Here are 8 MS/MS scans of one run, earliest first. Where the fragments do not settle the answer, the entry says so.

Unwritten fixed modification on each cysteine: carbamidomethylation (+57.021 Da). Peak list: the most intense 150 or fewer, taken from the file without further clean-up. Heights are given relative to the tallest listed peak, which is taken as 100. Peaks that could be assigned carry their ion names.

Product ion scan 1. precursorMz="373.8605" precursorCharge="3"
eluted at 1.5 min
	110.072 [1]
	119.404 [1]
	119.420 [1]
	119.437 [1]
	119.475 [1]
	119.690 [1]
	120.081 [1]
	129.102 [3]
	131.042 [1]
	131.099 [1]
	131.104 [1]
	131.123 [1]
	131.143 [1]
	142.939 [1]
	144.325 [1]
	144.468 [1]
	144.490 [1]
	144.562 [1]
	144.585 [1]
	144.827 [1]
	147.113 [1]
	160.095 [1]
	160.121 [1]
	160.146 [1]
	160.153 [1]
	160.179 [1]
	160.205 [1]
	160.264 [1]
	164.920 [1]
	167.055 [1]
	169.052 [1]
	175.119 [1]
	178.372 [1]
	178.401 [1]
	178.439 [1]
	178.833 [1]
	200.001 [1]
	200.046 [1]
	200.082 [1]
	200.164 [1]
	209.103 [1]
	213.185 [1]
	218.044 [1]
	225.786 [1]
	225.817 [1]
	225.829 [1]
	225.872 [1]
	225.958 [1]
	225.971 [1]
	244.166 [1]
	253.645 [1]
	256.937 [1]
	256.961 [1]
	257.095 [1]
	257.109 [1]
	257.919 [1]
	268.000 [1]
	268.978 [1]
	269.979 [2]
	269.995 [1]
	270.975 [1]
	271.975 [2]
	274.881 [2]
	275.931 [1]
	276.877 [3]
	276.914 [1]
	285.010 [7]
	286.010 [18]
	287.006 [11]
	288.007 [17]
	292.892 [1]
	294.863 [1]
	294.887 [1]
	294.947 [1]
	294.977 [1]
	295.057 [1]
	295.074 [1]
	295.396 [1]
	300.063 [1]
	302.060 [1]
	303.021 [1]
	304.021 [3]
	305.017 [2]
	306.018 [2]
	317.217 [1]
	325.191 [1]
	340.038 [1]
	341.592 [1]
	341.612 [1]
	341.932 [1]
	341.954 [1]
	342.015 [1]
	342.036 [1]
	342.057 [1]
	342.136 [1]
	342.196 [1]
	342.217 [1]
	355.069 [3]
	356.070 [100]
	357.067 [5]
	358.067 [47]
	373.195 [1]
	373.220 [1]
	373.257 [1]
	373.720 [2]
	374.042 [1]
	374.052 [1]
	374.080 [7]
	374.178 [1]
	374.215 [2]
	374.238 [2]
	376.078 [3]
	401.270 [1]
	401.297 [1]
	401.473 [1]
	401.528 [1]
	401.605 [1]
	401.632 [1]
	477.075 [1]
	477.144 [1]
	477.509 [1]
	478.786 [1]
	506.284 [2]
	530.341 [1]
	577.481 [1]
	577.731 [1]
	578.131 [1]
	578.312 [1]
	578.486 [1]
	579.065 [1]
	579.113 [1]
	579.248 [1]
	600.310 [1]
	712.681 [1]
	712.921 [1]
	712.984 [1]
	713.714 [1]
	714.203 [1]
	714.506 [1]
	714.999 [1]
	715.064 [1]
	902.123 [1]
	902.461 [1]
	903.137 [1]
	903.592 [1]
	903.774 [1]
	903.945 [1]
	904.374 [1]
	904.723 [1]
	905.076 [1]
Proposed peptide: not identified

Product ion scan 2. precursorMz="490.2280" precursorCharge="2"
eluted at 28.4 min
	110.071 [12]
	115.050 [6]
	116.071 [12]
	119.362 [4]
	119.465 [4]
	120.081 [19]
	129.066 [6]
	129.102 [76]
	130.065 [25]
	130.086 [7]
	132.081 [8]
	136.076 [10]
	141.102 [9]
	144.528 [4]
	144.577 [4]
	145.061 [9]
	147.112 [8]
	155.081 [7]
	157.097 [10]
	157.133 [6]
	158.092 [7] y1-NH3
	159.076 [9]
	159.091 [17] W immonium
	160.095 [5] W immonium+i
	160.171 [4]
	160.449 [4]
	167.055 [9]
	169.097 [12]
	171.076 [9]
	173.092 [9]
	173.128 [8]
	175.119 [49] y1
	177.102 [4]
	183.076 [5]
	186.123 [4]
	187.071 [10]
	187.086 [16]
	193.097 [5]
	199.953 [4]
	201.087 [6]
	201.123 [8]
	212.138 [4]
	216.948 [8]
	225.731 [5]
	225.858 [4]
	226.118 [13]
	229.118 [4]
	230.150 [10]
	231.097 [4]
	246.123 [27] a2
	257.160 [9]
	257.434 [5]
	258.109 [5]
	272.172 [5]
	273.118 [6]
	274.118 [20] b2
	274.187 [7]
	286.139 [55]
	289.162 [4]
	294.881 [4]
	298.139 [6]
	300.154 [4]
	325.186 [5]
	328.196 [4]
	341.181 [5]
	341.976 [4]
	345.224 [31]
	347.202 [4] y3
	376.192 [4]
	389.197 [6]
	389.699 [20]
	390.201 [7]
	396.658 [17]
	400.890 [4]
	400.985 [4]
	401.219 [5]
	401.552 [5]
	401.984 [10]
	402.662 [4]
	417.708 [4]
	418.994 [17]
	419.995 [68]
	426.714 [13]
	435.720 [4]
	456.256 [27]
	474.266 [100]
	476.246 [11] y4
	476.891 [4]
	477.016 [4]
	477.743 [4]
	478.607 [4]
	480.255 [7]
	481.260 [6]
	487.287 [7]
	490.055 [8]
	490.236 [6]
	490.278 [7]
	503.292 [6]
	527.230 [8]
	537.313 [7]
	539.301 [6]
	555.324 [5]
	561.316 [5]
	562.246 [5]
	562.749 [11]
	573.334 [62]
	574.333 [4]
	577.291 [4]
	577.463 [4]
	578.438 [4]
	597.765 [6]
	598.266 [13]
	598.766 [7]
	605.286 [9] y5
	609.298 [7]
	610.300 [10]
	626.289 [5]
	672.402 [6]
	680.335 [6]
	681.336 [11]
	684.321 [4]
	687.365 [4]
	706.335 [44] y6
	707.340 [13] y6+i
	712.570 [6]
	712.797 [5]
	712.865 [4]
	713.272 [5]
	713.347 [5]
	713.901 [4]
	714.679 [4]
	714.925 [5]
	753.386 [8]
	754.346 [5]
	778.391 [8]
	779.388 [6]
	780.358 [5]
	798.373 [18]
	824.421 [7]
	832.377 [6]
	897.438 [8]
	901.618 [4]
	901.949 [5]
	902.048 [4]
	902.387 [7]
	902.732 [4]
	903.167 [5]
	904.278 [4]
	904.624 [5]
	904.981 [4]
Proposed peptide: SWTEEATR 0.65

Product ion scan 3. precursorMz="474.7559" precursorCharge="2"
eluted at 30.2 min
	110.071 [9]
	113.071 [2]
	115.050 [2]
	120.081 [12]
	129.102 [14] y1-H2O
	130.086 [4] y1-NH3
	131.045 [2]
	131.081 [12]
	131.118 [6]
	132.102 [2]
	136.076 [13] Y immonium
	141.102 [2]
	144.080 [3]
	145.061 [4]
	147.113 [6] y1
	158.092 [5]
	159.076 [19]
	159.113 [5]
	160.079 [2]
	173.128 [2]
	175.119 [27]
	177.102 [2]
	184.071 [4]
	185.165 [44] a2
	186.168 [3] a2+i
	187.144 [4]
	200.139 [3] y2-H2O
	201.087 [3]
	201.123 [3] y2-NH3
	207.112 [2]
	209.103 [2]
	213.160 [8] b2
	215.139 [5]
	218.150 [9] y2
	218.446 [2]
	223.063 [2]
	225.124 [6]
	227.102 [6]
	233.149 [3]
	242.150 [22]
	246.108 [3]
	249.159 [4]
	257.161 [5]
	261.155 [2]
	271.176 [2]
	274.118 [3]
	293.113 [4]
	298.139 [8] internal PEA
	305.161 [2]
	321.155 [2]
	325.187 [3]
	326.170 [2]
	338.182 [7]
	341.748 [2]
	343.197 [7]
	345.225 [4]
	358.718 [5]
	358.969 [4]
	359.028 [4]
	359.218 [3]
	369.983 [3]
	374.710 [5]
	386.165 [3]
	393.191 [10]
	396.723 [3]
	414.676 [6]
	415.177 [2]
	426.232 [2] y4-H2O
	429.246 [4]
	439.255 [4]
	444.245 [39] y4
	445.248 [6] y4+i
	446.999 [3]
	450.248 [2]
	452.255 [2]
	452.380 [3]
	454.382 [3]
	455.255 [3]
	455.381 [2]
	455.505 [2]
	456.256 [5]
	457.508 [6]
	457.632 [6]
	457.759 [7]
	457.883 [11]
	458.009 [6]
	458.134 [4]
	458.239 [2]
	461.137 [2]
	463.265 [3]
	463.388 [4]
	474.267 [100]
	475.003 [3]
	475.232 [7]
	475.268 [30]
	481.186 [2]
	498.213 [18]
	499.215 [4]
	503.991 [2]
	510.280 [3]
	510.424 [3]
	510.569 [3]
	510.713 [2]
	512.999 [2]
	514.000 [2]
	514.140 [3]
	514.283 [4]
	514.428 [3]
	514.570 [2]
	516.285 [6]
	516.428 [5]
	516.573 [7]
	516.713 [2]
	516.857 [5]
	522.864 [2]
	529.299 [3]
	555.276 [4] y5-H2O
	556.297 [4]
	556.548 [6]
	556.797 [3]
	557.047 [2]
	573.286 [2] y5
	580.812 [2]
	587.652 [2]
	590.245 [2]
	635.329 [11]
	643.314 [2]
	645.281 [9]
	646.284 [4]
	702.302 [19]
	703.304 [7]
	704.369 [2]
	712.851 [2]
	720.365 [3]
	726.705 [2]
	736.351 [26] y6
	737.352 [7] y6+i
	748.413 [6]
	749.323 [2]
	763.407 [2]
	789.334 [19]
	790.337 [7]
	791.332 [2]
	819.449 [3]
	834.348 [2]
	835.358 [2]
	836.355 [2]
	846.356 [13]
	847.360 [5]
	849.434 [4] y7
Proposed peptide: VIYEPEAK 0.80
Further peaks fit a co-eluting peptide: TGSGFCYR (2+, m/z 474.21): b2 159.076, y1 175.119, b3 246.108, y2 338.182, y3 498.213, y4 645.281, y5 702.302, y6 789.334, y7 846.356

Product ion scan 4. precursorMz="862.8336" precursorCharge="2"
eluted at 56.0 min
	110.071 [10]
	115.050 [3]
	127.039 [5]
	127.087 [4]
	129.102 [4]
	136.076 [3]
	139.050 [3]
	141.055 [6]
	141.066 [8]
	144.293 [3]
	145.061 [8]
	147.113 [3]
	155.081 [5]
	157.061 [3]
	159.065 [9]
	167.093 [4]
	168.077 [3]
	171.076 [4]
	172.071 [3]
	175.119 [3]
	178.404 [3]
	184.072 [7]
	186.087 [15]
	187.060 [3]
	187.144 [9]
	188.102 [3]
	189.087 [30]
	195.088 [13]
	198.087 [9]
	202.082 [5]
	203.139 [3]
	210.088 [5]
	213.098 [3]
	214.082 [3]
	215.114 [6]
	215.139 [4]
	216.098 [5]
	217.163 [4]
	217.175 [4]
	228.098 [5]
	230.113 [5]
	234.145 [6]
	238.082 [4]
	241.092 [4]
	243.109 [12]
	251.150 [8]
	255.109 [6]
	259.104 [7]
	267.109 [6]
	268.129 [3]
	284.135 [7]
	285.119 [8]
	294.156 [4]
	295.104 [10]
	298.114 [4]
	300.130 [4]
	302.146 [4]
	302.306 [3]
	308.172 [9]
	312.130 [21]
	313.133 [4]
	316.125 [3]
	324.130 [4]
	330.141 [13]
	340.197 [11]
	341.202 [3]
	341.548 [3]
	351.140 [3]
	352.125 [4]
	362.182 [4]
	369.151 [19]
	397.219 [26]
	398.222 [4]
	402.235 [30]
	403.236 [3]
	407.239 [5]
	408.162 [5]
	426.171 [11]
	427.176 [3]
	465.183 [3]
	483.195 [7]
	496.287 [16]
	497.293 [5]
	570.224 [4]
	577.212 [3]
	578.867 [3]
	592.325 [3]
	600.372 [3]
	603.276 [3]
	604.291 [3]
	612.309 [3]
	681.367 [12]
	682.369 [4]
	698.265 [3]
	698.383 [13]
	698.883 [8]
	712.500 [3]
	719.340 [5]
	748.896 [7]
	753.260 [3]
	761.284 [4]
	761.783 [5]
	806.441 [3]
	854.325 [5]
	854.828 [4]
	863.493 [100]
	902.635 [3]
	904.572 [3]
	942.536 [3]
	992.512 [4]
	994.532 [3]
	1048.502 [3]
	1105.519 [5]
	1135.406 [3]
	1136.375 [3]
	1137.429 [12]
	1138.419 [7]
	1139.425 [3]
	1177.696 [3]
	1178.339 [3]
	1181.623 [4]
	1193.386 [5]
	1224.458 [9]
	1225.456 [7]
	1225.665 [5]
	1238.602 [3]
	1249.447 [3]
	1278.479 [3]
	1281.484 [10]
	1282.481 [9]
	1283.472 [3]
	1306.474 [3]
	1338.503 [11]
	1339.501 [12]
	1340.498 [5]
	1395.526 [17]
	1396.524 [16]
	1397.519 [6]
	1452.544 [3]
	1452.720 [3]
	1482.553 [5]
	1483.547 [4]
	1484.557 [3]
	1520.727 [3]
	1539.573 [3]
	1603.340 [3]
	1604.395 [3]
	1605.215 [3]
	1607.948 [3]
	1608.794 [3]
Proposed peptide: no confident match

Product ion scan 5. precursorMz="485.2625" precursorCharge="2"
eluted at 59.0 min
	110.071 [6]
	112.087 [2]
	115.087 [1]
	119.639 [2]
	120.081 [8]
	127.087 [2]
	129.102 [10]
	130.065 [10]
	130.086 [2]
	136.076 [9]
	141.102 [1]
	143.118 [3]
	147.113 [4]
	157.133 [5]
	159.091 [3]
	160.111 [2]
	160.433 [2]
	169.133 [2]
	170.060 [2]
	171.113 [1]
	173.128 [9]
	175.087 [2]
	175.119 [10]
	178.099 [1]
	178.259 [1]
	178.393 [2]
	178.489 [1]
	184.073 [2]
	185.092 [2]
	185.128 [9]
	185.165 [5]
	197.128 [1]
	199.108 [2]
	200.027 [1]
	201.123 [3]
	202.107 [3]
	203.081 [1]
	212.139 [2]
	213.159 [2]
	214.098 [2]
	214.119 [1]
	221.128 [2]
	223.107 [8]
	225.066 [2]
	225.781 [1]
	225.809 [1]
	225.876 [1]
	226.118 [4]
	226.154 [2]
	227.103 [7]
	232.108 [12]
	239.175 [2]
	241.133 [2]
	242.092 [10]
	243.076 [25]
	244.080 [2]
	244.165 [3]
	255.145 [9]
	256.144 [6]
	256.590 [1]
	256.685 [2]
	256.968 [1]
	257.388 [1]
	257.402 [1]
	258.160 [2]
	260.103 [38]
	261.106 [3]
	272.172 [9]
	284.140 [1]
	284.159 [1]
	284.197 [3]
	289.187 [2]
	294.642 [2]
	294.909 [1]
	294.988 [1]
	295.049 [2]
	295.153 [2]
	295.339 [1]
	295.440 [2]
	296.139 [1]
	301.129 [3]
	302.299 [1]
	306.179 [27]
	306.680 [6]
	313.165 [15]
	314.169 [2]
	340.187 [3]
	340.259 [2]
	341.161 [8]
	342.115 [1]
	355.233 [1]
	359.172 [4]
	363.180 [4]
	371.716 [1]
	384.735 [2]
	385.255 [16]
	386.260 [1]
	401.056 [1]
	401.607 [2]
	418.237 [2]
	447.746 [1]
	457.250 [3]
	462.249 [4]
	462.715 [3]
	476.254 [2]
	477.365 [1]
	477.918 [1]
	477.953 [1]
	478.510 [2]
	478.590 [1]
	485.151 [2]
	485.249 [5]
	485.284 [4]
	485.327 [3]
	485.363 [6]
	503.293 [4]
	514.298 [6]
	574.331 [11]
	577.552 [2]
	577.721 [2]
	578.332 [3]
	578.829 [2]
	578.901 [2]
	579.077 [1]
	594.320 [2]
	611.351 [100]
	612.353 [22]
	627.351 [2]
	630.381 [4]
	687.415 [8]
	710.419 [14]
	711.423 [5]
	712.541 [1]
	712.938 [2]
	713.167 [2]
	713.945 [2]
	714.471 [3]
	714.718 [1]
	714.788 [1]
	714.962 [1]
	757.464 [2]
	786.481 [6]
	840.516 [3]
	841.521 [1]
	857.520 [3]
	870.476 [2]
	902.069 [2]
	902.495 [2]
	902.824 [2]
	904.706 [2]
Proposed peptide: no peptide assigned
Several fragments fit a peptide of similar m/z: IAVIAGIGTR (2+, m/z 485.81): y1 175.119, b2 185.128, b3 284.197, y5 503.293, y6 574.331, y7 687.415, y8 786.481, y9 857.520

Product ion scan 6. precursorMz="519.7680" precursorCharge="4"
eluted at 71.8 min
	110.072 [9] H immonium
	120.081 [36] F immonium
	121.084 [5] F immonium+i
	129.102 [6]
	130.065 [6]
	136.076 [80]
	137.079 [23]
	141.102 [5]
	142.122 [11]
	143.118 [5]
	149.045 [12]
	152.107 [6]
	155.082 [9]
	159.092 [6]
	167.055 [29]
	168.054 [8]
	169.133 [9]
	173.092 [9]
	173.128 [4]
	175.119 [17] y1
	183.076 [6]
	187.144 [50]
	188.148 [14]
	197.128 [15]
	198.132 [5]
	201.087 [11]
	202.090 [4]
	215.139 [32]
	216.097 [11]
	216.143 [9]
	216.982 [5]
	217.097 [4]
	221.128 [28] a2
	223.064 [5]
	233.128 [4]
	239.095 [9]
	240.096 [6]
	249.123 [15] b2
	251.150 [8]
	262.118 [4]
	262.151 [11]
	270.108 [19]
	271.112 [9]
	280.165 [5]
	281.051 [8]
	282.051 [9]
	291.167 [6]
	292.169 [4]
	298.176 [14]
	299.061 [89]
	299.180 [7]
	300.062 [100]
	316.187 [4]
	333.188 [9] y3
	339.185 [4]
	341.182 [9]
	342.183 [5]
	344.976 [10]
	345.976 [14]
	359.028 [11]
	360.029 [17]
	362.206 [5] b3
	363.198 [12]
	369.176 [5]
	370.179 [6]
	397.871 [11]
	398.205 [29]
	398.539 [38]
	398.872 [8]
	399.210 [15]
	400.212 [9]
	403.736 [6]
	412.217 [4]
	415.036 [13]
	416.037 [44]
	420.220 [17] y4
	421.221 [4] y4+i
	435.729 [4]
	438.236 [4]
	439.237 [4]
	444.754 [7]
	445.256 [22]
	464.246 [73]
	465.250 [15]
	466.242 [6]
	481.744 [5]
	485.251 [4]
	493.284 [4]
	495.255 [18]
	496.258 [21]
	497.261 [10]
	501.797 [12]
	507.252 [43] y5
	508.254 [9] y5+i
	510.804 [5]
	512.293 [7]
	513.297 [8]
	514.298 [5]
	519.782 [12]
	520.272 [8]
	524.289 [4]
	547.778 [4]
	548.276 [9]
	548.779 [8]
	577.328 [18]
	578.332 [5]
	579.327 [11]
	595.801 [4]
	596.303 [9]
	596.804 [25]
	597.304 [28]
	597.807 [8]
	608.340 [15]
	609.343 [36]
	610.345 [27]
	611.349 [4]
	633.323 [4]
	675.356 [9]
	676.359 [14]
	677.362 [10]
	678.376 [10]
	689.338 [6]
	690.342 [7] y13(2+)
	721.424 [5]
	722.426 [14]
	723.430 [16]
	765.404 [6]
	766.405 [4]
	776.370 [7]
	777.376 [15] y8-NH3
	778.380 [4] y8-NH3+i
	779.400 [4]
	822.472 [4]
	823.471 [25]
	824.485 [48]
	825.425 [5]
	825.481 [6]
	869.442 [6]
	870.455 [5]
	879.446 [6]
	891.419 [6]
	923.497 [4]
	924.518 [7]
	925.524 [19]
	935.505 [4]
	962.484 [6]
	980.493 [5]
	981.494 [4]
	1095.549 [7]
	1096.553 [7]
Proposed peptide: TFLTPHLHFTSSSISSSAR 0.90
Further peaks fit a co-eluting peptide: LTTIIGFGSK (2+, m/z 518.81): b2 215.139, y3 291.167, b3 316.187, y4 438.236, y5 495.255, y6 608.340, y7 721.424, y8 822.472

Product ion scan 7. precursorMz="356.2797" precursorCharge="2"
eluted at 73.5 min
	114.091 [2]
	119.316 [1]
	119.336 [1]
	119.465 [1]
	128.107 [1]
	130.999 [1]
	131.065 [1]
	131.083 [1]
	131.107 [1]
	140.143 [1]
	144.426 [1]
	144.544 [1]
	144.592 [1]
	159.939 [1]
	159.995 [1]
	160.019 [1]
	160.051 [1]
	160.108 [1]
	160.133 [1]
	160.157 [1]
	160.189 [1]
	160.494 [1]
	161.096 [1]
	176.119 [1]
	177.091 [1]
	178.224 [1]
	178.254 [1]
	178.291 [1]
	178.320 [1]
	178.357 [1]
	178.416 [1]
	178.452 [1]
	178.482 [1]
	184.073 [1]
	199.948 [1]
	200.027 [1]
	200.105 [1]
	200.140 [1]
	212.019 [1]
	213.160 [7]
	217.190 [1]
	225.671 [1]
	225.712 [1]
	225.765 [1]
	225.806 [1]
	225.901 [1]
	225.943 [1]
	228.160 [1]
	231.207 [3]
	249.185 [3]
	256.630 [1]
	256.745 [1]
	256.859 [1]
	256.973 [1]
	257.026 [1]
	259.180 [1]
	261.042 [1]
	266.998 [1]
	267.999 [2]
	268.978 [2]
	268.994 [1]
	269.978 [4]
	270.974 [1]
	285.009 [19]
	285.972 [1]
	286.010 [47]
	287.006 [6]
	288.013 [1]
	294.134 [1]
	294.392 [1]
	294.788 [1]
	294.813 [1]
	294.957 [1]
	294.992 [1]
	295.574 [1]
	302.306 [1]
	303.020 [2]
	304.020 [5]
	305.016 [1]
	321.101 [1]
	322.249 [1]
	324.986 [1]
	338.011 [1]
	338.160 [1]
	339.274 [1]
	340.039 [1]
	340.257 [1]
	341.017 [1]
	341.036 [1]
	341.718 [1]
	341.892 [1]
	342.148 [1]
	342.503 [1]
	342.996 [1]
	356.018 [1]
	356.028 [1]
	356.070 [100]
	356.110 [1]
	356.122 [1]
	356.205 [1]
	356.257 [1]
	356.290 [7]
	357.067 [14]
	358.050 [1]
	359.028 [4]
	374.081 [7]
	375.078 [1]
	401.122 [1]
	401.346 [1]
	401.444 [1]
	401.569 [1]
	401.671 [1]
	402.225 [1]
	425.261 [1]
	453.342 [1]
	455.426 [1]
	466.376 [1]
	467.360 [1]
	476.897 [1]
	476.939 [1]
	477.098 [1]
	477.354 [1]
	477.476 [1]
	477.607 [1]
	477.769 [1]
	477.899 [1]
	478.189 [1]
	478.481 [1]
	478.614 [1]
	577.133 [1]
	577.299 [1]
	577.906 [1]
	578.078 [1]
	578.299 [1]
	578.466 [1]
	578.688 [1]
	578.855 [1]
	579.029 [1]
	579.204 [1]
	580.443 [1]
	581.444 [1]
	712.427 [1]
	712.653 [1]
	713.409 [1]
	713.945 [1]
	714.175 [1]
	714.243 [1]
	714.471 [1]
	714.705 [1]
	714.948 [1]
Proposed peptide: no confident match

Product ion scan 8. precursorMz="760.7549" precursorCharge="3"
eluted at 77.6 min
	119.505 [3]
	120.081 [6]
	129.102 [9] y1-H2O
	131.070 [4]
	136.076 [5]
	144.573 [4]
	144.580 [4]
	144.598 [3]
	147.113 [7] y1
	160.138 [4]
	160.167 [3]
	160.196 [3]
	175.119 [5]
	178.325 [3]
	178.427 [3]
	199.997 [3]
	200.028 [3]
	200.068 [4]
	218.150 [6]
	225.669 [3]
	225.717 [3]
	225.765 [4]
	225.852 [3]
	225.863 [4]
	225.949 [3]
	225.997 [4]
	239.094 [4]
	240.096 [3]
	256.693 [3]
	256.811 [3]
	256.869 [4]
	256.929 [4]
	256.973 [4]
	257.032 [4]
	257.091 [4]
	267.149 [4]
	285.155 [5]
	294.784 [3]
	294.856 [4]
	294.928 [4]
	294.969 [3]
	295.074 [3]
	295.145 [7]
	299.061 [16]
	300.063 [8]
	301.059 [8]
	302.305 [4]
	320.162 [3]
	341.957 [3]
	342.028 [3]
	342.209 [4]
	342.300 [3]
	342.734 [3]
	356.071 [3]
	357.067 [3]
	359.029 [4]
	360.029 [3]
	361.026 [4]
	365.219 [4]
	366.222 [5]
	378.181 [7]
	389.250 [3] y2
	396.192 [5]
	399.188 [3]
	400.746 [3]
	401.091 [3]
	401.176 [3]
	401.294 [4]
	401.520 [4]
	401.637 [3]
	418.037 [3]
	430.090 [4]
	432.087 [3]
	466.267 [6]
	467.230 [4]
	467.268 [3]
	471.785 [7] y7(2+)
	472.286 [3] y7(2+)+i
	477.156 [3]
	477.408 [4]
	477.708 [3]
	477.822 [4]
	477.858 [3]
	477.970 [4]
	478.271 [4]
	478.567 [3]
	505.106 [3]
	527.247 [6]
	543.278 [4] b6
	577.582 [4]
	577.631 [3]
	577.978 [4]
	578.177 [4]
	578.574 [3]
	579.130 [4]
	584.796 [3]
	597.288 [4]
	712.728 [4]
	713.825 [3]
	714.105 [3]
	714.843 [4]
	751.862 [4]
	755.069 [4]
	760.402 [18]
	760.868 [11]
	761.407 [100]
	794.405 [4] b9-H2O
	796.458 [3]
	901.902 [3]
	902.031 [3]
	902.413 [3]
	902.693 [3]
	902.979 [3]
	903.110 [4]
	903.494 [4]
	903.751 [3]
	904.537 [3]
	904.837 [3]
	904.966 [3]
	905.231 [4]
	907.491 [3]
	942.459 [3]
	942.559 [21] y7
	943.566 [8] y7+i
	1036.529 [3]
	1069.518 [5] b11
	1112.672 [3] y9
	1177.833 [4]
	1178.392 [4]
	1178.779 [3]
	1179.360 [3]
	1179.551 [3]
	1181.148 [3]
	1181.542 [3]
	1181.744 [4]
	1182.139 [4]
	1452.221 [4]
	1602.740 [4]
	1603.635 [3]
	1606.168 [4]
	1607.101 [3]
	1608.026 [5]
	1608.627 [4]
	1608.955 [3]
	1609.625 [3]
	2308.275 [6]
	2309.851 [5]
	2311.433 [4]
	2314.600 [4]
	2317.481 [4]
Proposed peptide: APSTSVPTAEQVAVPETLLK[GG]K 0.45; or APSTSVPTAEQVAVPETLLKK[GG] 0.10
Too few site-determining ions to place the modification firmly.

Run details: Material from Phaffia rhodozyma was analysed. The sample: strain: CBS 6938; material: cells; time: 12 h culture; extract: K-ε-GG ubiquitin remnant peptide enrichment. Protein cleavage by trypsin. MS/MS on Q Exactive HF-X, fragmentation by HCD.